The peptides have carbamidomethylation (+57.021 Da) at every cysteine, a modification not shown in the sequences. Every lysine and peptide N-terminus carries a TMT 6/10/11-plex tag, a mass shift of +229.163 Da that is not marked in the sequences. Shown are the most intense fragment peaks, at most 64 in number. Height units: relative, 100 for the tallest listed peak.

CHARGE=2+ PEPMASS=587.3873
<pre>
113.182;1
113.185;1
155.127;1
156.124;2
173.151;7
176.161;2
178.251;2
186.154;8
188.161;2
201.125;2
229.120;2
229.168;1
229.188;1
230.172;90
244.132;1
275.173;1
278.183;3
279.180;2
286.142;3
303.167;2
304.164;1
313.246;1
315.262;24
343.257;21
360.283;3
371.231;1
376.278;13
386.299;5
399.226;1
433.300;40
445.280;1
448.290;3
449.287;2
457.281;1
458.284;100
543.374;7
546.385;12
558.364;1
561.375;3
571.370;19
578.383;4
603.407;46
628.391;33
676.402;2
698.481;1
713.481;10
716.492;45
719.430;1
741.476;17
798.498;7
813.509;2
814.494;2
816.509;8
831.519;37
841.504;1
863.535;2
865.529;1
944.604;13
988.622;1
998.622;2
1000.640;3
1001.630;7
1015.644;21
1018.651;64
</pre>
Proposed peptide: IDIGIGK
Confidence: high
Competing matches: LDLGIGK (very low)
These differ only by I and L, which have the same mass.
Mods: only the fixed ones; Molecular formula: C48[13C]8H98N10[15N]2O14; Calculated mass: 1172.7535 Da; Explained intensity: 74%; Backbone bonds with an ion: 6 of 6; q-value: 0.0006; Order taken from the database: none
Ions assigned, assuming the first: 201.13 DI-CO internal; 229.12 DI internal; 230.17 intact tag; 286.14 DIG internal; 315.26 a1; 343.26 b1; 376.28 y1; 399.23 DIGI internal; 433.30 y2; 458.28 b2; 543.37 a3; 546.39 y3; 571.37 b3; 578.38 precursor-H2O(2+); 603.41 y4; 628.39 b4; 713.48 a5; 716.49 y5; 741.48 b5; 798.50 b6; 813.51 y6-H2O; 814.49 y6-NH3; 831.52 y6

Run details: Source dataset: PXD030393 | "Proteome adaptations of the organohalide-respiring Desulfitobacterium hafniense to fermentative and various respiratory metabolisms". Species: Desulfitobacterium hafniense DCB-2. Sample details: strain: DCB-2; material: cells; extract: OFF-Gel peptide fraction; fraction: 06. The protease here was trypsin. Note that the data were acquired on Orbitrap Fusion Lumos with HCD fragmentation.